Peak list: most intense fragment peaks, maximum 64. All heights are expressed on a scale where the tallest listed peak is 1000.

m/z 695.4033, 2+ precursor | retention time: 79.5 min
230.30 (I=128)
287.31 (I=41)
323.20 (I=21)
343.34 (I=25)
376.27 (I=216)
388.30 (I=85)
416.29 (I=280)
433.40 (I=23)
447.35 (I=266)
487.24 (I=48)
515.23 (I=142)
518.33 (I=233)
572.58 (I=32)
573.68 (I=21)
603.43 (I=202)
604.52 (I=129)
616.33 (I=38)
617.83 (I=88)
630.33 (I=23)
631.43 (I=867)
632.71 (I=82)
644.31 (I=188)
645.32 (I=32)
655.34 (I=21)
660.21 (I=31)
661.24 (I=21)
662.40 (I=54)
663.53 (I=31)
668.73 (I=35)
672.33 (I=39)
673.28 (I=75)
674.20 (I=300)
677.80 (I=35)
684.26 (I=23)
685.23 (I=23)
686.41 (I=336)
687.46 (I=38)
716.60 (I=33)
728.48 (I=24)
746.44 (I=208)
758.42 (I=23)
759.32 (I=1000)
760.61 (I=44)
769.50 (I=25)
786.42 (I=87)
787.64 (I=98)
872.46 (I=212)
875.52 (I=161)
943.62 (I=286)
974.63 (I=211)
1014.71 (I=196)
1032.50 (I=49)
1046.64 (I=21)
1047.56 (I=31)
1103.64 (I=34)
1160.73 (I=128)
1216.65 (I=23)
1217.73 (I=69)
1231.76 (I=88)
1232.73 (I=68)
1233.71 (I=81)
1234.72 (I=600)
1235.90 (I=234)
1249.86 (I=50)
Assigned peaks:
ion	m/z
y1	376.27
y2	447.35
y3	518.33
y4	631.43
y5	746.44
y6	875.52
y7	974.63
y8	1103.64
b1	287.31
b2	416.29
b3	515.23
b4	644.31
b5	759.32
b6	872.46
b7	943.62
y5-H2O	728.48
a2	388.30
a3	487.24
a4	616.33
precursor-H2O^2	686.41
b4 isotope	645.32
Top hit: [TMT6plex]-GEVEDLAAK[TMT6plex]
Probability correct: 99%
Modifications: a TMT 6/10/11-plex tag on the N-terminus and a TMT 6/10/11-plex tag on K9 | Chemical formula: C55[13C]8H106N12[15N]2O20 | Precursor error: +0.3 ppm | Intensity explained: 59% | Bond coverage: 8 of 8 | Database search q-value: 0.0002 | Source protein: Proteasome subunit alpha type (PAPYR_3593, A0ABQ8US79) | Organism: Paratrimastix pyriformis | Precursor neutral mass: 1388.792 Da

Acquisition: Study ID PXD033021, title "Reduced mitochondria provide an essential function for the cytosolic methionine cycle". Organism: Paratrimastix pyriformis. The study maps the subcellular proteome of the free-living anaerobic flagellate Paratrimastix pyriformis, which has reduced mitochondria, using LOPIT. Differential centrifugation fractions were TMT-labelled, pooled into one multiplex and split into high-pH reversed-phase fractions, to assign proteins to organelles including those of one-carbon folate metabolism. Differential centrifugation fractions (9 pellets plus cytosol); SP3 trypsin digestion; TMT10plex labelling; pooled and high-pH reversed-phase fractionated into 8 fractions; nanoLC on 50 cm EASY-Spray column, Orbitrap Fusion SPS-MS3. Proteins were digested with trypsin. Mass spectrometer: Orbitrap Fusion. Fragmentation method: CID. MS2 resolution: low (0.5 m/z tolerance).